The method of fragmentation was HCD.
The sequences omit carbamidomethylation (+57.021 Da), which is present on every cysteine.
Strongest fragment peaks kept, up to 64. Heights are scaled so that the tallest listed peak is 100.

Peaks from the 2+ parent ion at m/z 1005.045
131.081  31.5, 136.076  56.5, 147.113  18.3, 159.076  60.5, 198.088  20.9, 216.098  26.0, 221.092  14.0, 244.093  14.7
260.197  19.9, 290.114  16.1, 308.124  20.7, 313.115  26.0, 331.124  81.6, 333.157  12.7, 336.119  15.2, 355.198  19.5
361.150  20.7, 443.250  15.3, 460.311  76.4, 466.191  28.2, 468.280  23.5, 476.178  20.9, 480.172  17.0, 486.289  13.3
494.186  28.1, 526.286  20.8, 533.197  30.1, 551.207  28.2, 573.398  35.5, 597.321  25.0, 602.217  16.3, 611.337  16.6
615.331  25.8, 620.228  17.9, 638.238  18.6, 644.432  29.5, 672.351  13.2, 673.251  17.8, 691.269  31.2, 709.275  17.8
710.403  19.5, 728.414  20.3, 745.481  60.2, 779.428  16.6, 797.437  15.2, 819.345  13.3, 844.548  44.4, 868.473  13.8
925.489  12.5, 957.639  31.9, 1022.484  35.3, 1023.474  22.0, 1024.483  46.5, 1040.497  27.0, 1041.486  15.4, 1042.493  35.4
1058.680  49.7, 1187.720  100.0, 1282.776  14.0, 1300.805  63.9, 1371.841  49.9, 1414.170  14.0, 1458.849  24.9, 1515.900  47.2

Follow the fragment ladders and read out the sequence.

Precursor: m/z 1005.045; charge: 2+; neutral mass: 2008.075 Da.

Reading from the C-terminal end, the y series starts at water plus a proton (19.018):
y1 147.113: +128.095 = K
y2 260.197: +113.084 = L/I
y4 460.311: +200.114 = a gap that could be L/I + S, or T + V
y5 573.398: +113.087 = L/I
y6 644.432: +71.034 = A
y7 745.481: +101.049 = T
y8 844.548: +99.067 = V
y9 957.639: +113.091 = L/I
y10 1058.680: +101.041 = T
y11 1187.720: +129.040 = E
y12 1300.805: +113.085 = L/I
y13 1371.841: +71.036 = A
y15 1515.900: +144.059 = a gap that could be G + S
MH+ minus the last y ion: 493.18 = a gap, left open

The b ions, taken from the N-terminus, build up from a proton (1.007):
b2 159.076: +158.069 = a gap that could be A + S, or G + T
b3 216.098: +57.022 = G
b4 331.124: +115.026 = D
b5 494.186: +163.062 = Y
b6 551.207: +57.021 = G
b7 638.238: +87.031 = S
b8 709.275: +71.037 = A

Sequence with mass gaps: <158.069>GDYGSALETLVTAL<200.114>LK. Read L as L or I.

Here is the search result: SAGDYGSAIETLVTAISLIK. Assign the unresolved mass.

SA accounts for the 158.069 gap (calc. 158.069).
SL accounts for the 200.114 gap (calc. 200.116).
Total: 2008.073 Da calculated, 2008.075 Da from the precursor.

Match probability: 0.99
Ions assigned:
ion	m/z
a2	131.081
imm(Y)	136.076
y1	147.113
b2	159.076
b3-H2O	198.088
b3	216.098
internal YG	221.092
internal AGD	244.093
y2	260.197
internal YGS-H2O	290.114
internal YGS	308.124
b4-H2O	313.115
b4	331.124
internal GDY	336.119
internal ETLV	443.250
y4	460.311
a5	466.191
b5-H2O	476.178
b5	494.186
b6-H2O	533.197
b6	551.207
y5	573.398
b7-H2O	620.228
b7	638.238
y6	644.432
b8-H2O	691.269
b8	709.275
y7	745.481
y8	844.548
y9	957.639
y10	1058.680
y11	1187.720
y12	1300.805
y13	1371.841
y15	1515.900